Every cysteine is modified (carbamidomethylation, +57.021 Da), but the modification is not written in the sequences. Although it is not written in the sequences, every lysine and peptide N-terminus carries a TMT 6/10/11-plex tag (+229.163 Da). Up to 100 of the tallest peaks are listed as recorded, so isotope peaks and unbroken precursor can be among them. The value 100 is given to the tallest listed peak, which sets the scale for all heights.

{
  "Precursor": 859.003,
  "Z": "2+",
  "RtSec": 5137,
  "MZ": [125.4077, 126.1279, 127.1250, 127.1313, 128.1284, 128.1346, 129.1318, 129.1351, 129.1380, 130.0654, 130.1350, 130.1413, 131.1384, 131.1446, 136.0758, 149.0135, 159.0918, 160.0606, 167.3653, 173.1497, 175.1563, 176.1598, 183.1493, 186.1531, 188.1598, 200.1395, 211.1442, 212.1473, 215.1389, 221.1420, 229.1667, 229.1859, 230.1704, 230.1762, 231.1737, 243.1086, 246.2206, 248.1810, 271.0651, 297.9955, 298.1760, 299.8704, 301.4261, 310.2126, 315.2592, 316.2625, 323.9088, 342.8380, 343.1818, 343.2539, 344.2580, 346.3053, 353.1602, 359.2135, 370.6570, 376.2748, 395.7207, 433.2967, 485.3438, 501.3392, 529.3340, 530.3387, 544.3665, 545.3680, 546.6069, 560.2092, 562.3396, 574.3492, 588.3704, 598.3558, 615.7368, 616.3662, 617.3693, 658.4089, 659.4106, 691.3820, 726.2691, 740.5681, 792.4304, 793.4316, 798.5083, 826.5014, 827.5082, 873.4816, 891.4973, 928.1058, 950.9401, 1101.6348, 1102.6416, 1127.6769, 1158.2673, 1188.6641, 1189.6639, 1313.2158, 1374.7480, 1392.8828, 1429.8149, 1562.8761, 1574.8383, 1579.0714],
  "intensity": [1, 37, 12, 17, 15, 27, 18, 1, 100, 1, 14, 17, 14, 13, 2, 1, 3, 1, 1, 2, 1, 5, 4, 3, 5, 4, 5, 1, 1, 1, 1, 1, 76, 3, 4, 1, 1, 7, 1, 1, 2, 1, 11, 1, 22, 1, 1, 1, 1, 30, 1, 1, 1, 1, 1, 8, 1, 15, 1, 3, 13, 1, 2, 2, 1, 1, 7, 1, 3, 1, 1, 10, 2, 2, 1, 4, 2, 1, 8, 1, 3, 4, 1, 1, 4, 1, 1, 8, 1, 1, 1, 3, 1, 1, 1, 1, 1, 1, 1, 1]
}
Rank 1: IWSPLVTEEGK - 0.99
Mods: only the fixed ones | Share of listed intensity explained: 87% | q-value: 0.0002 | Source protein: PDZ and LIM domain protein 1 (Pdlim1, O70400) | Location: 88-98 | Protein's organism: Mus musculus | Residues the ladder does not order: P4-L5
Peak assignments:
126.1279 tag reporter
127.1250 tag reporter
127.1313 tag reporter
128.1284 tag reporter
128.1346 tag reporter
129.1318 tag reporter
129.1351 tag reporter
129.1380 tag reporter
130.1350 tag reporter
130.1413 tag reporter
131.1384 tag reporter
131.1446 tag reporter
159.0918 imm(W)
183.1493 internal PL-CO
211.1442 internal PL
212.1473 internal PL 13C
230.1704 intact tag
231.1737 intact tag 13C
298.1760 internal SPL
310.2126 internal PLV
315.2592 a1+
316.2625 a1+ 13C
343.2539 b1+
344.2580 b1+ 13C
376.2748 y1+
433.2967 y2+
501.3392 a2+
529.3340 b2+
530.3387 b2+ 13C
562.3396 y3+
588.3704 a3+
598.3558 b3-H2O+
616.3662 b3+
617.3693 b3+ 13C
691.3820 y4+
792.4304 y5+
793.4316 y5+ 13C
798.5083 a5+
826.5014 b5+
827.5082 b5+ 13C
873.4816 y6-H2O+
891.4973 y6+
1101.6348 y8+
1102.6416 y8+ 13C
1188.6641 y9+
1189.6639 y9+ 13C
1374.7480 y10+

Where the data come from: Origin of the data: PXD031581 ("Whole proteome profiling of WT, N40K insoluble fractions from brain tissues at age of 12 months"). The sample analysed here came from Mus musculus. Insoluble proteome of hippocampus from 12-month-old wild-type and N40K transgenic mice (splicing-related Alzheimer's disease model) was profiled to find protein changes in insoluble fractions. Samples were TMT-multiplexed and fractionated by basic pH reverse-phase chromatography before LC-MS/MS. Experimental condition: run type: fraction series; material: hippocampus; time: 12 months of age; extract: RIPA-insoluble fraction (8 M urea, 2% SDS); tmt mix: wild type and N40K transgenic; fraction: 25. The digestion used trypsin. The peptide ions were fragmented by HCD; the mass spectrometer was Q Exactive HF.